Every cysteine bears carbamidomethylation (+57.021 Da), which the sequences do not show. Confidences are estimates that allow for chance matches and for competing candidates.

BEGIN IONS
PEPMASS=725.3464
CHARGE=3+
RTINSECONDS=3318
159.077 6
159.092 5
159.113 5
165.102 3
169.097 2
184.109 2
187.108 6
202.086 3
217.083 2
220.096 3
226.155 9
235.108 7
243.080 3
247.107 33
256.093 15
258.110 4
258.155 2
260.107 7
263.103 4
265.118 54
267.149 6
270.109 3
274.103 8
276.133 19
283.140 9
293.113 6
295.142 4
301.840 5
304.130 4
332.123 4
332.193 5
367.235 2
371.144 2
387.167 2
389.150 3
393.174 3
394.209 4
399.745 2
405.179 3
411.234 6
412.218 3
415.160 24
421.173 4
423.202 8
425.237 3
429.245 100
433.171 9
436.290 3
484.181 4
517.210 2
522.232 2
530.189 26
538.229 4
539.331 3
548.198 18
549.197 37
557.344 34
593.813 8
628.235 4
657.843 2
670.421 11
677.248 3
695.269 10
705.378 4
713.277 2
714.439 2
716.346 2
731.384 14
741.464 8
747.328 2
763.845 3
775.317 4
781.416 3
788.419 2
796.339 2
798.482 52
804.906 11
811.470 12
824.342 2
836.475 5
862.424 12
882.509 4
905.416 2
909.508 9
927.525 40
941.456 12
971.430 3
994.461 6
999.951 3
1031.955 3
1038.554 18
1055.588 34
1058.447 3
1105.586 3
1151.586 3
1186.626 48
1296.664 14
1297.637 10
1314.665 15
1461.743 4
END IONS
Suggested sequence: EYGTDFFQMQEGAIKPGQK
Estimated probability: 99%
Modified residues: none | Molecular formula: C97H144N24O31S | Theoretical neutral mass: 2173.0150 Da | Precursor mass error: +1.1 ppm | Cleavages seen: 14 of 18 | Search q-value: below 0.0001 | From protein: adenine phosphoribosyltransferase (SMACR_04987, A0A8S8ZF45) | Residues: 149-167 | Precursor neutral mass: 2173.017 Da | Residues the ladder does not order: E1-Y2, G3-T4, G17-K19
Identified fragments:
332.193,y3 +GQK
429.245,y4 +P
557.344,y5 +K
670.421,y6 +I
741.464,y7 +A
798.482,y8 +G
399.745,y8^2
927.525,y9 +E
1055.588,y10 +Q
1186.626,y11 +M
593.813,y11^2
1314.665,y12 +Q
657.843,y12^2
1461.743,y13 +F
731.384,y13^2
804.906,y14^2 +F
862.424,y15^2 +D
941.456,y17^2 +GT
293.113,b2 +EY
713.277,b6
411.234,y4-H2O
412.218,y4-NH3
909.508,y9-H2O
1038.554,y10-NH3
1296.664,y12-H2O
1297.637,y12-NH3
332.123,b3-H2O
433.171,b4-H2O
548.198,b5-H2O
695.269,b6-H2O
265.118,a2
159.077,int GT
217.083,int TD
226.155,int KP
235.108,int DF-CO
256.093,int GTD-H2O
258.110,int QE
260.107,int QM
263.103,int DF
267.149,int FF-CO
274.103,int GTD
276.133,int FQ
283.140,int PGQ
295.142,int FF
389.150,int MQE
421.173,int GTDF
423.202,int FFQ
517.210,int QMQE
538.229,int DFFQ

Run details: Sample origin: Sordaria macrospora. The sample: strain: R19027 (wild type); genotype: wild type; genome: PRJNA391581; material: mycelium; time: 7 days; medium: BMM liquid medium; method: trypsin digestion, pH 8. Digestion: trypsin.